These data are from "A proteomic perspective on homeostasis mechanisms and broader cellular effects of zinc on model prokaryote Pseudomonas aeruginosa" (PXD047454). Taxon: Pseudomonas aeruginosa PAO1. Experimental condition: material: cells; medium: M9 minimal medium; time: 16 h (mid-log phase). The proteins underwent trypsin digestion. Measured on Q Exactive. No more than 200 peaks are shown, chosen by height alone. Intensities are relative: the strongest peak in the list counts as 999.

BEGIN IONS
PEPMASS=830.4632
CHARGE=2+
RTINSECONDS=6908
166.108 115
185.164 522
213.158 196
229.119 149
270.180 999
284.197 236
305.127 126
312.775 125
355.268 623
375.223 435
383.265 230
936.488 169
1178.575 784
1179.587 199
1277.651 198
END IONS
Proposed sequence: VLGLVENSSTTAIVEK (high, 90%)
Modified residues: none; Chemical formula: C72H126N18O26; Calculated mass: 1658.9091 Da; Error: +1.7 ppm; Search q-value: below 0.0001; Taxon: Pseudomonas aeruginosa; Precursor neutral mass: 1658.912 Da; Order taken from the database: V1-L2, E6-I13, V14-K16
Fragment ions: 270.18 is b3, 1178.58 is y11, 355.27 is a4, 185.16 is a2, 375.22 is y3, 284.20 is LGL internal, 383.27 is b4, 1179.59 is y11 iso1, 1277.65 is y12, 213.16 is b2, 229.12 is VE internal